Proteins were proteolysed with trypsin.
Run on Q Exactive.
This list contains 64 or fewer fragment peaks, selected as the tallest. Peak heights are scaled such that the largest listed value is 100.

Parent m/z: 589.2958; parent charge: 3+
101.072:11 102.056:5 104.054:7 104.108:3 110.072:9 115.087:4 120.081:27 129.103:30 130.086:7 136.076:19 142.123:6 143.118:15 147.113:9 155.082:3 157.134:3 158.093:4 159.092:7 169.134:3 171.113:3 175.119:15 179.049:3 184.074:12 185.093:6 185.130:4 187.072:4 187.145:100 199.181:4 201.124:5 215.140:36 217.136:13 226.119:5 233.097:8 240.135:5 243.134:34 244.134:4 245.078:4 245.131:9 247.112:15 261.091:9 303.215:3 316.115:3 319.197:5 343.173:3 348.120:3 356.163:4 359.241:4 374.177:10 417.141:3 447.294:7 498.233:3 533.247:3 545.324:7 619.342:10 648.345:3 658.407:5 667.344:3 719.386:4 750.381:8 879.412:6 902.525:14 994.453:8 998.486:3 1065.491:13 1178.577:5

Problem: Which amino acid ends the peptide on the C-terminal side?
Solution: Lysine (K)

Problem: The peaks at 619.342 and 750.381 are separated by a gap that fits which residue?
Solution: The peaks are 131.039 apart, matching methionine (M) with residue mass 131.040.

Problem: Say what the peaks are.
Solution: 102.056 -> imm. E | 104.054 -> imm. M | 129.103 -> y1-H2O | 130.086 -> y1-NH3 | 147.113 -> y1 | 187.145 -> a2 | 201.124 -> y2-NH3 | 215.140 -> b2 | 316.115 -> internal ADE | 319.197 -> y3 | 356.163 -> internal IEM-H2O | 374.177 -> internal IEM | 447.294 -> y4 | 533.247 -> y10++ | 619.342 -> y6 | 750.381 -> y7 | 994.453 -> y9 | 998.486 -> b9-H2O | 1065.491 -> y10 | 1178.577 -> y11

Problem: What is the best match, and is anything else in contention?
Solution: TIIEMLADEMGDKTAK
Confidence: 99%